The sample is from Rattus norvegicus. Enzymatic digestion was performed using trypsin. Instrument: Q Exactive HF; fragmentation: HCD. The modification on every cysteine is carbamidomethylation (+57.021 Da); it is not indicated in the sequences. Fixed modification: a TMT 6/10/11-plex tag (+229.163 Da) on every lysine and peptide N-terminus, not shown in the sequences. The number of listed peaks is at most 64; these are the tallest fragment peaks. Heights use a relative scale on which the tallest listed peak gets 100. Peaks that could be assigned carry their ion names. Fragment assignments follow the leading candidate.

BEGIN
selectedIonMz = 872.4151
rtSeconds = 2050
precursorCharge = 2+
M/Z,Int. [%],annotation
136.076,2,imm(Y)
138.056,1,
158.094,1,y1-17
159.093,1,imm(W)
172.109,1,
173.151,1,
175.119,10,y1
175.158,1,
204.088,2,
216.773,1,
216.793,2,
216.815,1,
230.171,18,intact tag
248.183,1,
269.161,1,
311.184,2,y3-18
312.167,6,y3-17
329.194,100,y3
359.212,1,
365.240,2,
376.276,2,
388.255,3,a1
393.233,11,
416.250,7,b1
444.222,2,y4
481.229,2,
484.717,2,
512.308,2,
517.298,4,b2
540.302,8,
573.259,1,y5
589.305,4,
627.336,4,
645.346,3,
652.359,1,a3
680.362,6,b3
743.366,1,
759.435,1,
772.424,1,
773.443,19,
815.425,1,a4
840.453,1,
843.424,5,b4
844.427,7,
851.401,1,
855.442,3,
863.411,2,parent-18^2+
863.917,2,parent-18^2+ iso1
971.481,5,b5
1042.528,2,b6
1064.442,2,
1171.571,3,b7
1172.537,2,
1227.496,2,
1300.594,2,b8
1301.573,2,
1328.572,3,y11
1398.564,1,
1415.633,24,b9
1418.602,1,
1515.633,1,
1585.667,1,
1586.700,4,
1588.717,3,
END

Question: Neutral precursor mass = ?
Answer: The neutral mass is 1742.816 Da, from (m/z − 1.00728) × 2.

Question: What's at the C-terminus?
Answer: Arginine, symbol R.

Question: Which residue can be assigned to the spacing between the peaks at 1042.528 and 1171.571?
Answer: Taking the difference yields 129.043, in agreement with glutamate (E), residue mass 129.043.

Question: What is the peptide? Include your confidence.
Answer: WTYYQAEEDPGR - 99%

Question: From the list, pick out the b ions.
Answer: b1, b2, b3, b4, b5, b6, b7, b8 and b9.

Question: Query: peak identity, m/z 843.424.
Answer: m/z 843.424 = b4; the first 4 residues (WTYY), charge 1+.

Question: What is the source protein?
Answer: Lanosterol synthase (Lss, P48450), residues 36 to 47.